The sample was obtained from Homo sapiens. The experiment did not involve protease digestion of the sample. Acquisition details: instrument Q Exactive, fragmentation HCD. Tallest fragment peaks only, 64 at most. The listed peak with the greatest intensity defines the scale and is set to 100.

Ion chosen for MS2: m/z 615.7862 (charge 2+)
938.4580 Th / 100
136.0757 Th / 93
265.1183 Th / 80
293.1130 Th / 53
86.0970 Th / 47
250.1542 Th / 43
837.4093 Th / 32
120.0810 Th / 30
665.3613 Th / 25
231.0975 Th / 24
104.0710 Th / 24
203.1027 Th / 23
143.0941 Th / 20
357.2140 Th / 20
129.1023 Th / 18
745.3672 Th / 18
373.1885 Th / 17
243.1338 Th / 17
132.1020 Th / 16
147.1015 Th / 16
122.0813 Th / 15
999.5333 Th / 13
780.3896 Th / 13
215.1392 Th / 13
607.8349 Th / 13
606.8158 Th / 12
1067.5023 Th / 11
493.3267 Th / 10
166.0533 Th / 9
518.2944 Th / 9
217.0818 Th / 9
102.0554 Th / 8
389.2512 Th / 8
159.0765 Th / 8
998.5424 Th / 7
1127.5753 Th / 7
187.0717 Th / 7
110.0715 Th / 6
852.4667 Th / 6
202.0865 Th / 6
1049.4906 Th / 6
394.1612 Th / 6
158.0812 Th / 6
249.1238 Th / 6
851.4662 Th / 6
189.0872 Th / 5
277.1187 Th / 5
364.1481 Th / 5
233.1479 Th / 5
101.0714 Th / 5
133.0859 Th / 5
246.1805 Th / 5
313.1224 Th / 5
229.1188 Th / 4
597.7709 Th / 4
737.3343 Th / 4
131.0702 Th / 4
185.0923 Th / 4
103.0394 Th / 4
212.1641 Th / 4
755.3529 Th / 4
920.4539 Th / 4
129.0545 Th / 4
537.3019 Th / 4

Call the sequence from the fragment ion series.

For the precursor at m/z 615.7862 in charge state 2+, the neutral mass is 1229.558 Da.

y series | from C-terminus | start H2O + H+ (19.018):
y1 132.1020: +113.0842 = L/I
y2 233.1479: +101.0459 = T
y3 389.2512: +156.1033 = R
y4 518.2944: +129.0432 = E
y5 665.3613: +147.0669 = F
y6 780.3896: +115.0283 = D
y7 837.4093: +57.0197 = G
y8 938.4580: +101.0487 = T
y9 1067.5023: +129.0443 = E
Taking the last y ion from MH+ leaves 163.06 = Y

b series, N-terminal residue first, counted from a proton (1.007):
b2 293.1130: +292.1057 = maybe E + Y; order not shown
b3 394.1612: +101.0482 = T

The matched sequence, YETGDFERTL, has a theoretical mass of 1229.556 Da. Caveat: nothing in these steps tells L from I.

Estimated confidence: 99%
Assignments: 86.10: immonium L/I, 102.06: immonium E, 120.08: immonium F, 132.10: y1, 136.08: immonium Y, 159.08: internal TG, 203.10: internal ET-CO, 215.14: y2-H2O, 231.10: internal ET, 233.15: y2, 249.12: internal FE-CO, 265.12: a2, 277.12: internal FE, 293.11: b2, 389.25: y3, 394.16: b3, 518.29: y4, 665.36: y5, 780.39: y6, 837.41: y7, 920.45: y8-H2O, 938.46: y8, 1049.49: y9-H2O, 1067.50: y9